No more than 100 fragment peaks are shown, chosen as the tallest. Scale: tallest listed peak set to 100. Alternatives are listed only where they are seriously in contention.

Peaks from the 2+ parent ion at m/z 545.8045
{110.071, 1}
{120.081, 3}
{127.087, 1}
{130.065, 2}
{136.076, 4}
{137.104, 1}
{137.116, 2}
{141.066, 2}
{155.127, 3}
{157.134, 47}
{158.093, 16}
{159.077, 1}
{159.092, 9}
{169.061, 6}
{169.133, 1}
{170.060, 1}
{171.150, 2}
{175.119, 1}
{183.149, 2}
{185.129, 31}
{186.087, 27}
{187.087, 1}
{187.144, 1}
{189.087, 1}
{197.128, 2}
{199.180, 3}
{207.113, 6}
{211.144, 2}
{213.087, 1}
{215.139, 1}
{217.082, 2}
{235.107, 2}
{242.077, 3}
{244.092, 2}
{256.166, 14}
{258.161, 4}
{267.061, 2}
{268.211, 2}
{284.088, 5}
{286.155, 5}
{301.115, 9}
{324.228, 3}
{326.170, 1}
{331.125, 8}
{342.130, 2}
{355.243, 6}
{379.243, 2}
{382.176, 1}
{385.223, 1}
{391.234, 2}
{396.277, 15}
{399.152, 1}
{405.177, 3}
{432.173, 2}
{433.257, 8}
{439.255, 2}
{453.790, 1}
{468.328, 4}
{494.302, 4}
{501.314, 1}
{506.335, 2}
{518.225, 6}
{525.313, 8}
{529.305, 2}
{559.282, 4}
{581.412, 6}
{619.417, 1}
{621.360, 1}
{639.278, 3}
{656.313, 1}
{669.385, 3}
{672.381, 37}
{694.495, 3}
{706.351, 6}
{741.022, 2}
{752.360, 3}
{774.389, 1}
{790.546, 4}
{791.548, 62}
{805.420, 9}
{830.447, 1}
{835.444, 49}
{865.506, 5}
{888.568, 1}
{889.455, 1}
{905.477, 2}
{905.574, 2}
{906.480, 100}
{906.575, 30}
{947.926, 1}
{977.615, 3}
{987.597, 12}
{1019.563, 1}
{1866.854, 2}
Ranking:
  ALAYFEQLK[+8.0142], 99%
PTMs: a heavy SILAC label on K9
Calculated mass: 1089.5950 Da
Precursor mass error: -0.5 ppm
Explained intensity: 47%
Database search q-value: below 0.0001
Protein match: Exportin-T (XPOT, O43592)
Residues: 21-29
Species: Homo sapiens
Precursor neutral mass: 1089.594 Da
Order not fixed by the main ion series: E6-Q7
Ions assigned:
* 155.127 = y1+
* 268.211 = y2+
* 525.313 = y4+
* 672.381 = y5+
* 835.444 = y6+
* 906.480 = y7+
* 1019.563 = y8+
* 185.129 = b2+
* 256.166 = b3+
* 137.116 = y1-H2O+
* 379.243 = y3-NH3+
* 889.455 = y7-NH3+
* 157.134 = a2+
* 207.113 = AY-CO internal
* 235.107 = AY internal
* 382.176 = AYF internal
* 405.177 = FEQ internal
* 120.081 = Imm-F
* 136.076 = Imm-Y

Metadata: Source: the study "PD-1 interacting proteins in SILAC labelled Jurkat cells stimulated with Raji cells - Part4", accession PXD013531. Sample origin: Homo sapiens. Recorded for this sample: strain: Jurkat T cells with heavy-labelled Raji B cells; material: PD-1-OST affinity-purified complexes from cell lysate; extract: Strep-Tactin affinity purification. Digestion: trypsin. Instrument | Orbitrap Fusion Lumos. The peak lists were processed by MaxQuant, which moves fragments of known charge to their 1+ m/z.